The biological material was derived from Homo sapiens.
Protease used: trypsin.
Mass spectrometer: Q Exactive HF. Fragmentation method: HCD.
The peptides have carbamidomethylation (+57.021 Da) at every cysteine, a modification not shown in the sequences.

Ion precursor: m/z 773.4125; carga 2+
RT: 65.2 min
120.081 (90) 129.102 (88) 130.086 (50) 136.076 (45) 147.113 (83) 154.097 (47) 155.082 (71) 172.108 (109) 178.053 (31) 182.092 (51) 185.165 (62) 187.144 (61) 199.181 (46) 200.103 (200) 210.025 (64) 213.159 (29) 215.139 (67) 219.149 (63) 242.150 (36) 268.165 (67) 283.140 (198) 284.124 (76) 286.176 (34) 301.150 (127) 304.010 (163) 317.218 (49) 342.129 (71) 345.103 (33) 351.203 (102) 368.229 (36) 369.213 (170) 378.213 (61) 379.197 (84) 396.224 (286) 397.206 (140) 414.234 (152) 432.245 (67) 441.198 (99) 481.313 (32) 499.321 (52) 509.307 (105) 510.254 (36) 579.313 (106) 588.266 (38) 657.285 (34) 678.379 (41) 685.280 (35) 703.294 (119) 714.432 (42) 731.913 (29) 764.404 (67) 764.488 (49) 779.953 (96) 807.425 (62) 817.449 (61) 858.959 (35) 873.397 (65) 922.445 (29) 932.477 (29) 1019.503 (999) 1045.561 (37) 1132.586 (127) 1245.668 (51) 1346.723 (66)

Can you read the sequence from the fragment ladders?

The precursor's neutral mass is 1544.810 Da, given m/z 773.4125 and charge 2+.

In the y series, reading runs from the C-terminus and begins at water plus a proton (19.018):
y1 147.113: +128.095 = K
y3 317.218: +170.105 = perhaps A + V, or G + L/I (order unknown)
y4 432.245: +115.027 = D
y5 579.313: +147.068 = F
y6 678.379: +99.066 = V
y7 807.425: +129.046 = E
y8 922.445: +115.020 = D
y9 1019.503: +97.058 = P
y10 1132.586: +113.083 = L/I
y11 1245.668: +113.082 = L/I
y12 1346.723: +101.055 = T
From the final y ion to the whole peptide (MH+): 199.09 = perhaps A + Q (order unknown)

b series, read from the N-terminus, beginning at a proton (1.007):
b2 200.103: +199.096 = perhaps A + Q (order unknown)
b3 301.150: +101.047 = T
b4 414.234: +113.084 = L/I

From these steps alone: [gap 199.096]TLLPDEVFD[gap 170.105]K. Any L could be I.

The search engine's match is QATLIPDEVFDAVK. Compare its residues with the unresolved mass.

QA accounts for the 199.096 gap (calc. 199.096).
AV accounts for the 170.105 gap (calc. 170.106).
Its calculated mass is 1544.809 Da, and the precursor gives 1544.810.

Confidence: 99%
Fragment annotation:
mz,ion
120.081,F immonium
129.102,y1-H2O
130.086,y1-NH3
147.113,y1
172.108,a2
182.092,b2-H2O
187.144,TL-CO internal
200.103,b2
215.139,TL internal
268.165,ATL-H2O internal
283.140,b3-H2O
284.124,b3-NH3
286.176,ATL internal
301.150,b3
317.218,y3
342.129,PDE internal
396.224,b4-H2O
397.206,b4-NH3
414.234,b4
432.245,y4
441.198,PDEV internal
509.307,b5-H2O
510.254,y9^2+
579.313,y5
588.266,PDEVF internal
678.379,y6
703.294,PDEVFD internal
764.404,parent-H2O^2+
807.425,y7
922.445,y8
1019.503,y9
1132.586,y10
1245.668,y11
1346.723,y12